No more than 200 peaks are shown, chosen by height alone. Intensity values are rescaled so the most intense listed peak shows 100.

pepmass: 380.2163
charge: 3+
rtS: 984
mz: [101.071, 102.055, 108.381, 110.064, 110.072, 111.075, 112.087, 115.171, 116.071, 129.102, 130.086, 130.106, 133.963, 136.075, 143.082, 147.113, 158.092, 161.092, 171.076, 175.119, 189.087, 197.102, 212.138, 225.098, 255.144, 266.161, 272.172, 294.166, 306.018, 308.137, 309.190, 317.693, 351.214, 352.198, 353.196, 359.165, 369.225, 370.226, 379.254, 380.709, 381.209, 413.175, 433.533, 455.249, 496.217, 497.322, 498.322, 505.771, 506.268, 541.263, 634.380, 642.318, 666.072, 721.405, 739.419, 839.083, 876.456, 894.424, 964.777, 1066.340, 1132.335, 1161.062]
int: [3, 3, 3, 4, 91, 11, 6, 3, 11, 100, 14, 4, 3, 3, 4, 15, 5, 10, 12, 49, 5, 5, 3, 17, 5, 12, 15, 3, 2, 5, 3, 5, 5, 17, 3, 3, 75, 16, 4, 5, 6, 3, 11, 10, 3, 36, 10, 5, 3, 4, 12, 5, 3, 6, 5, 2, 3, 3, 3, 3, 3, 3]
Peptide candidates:
1. KTSTSHKPPR - 99%
Mods: none | Elemental formula: C48H83N17O15 | Monoisotopic mass: 1137.6255 Da | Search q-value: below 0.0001 | Protein's organism: Mus musculus
Explained peaks: 175.119 [y1], 272.172 [y2], 369.225 [y3], 497.322 [y4], 634.380 [y5], 317.693 [y5^2], 721.405 [y6], 455.249 [y8^2], 505.771 [y9^2], 642.318 [b6], 158.092 [y1-NH3], 255.144 [y2-NH3], 351.214 [y3-H2O], 352.198 [y3-NH3], 212.138 [b2-H2O], 161.092 [internal-TS-CO], 171.076 [internal-TS-H2O], 189.087 [internal-TS], 197.102 [internal-SH-CO], 225.098 [internal-SH], 266.161 [internal-HK], 353.196 [internal-SHK], 413.175 [internal-STSH], 110.072 [immonium H], 112.087 [immonium R-NH3], 111.075 [immonium H 13C], 370.226 [y3 13C], 498.322 [y4 13C], 506.268 [y9^2 13C]

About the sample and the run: The sample material stems from Mus musculus. The sample: strain: C57BL/6J; material: hippocampus; time: 7 days after status epilepticus induction. Protein digestion was performed with trypsin. Instrument for these spectra: Q Exactive.